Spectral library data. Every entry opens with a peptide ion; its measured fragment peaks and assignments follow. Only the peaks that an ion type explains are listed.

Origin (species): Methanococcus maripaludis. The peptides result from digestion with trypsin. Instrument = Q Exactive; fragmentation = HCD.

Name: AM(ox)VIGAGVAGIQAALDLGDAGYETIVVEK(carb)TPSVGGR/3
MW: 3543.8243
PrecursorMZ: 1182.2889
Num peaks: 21
289.163 26 y(3)
318.149 20 b(3)
400.220 9 int(VEK(carb))
431.234 10 b(4)
559.293 9 b(6)
572.317 100 y(6)
673.364 51 y(7)
715.387 18 b(8)
786.420 16 b(9)
844.467 27 y(8)
956.533 16 b(11)
973.510 48 y(9)
1055.554 12 y(10)-NH3
1072.579 42 y(10)
1155.624 23 b(13)
1171.649 44 y(11)
1226.653 14 b(14)
1286.646 9 y(25)-NH3^2
1339.751 11 b(15)
1385.785 15 y(13)
1734.908 9 y(16)
Conf.: fairly confident, 90%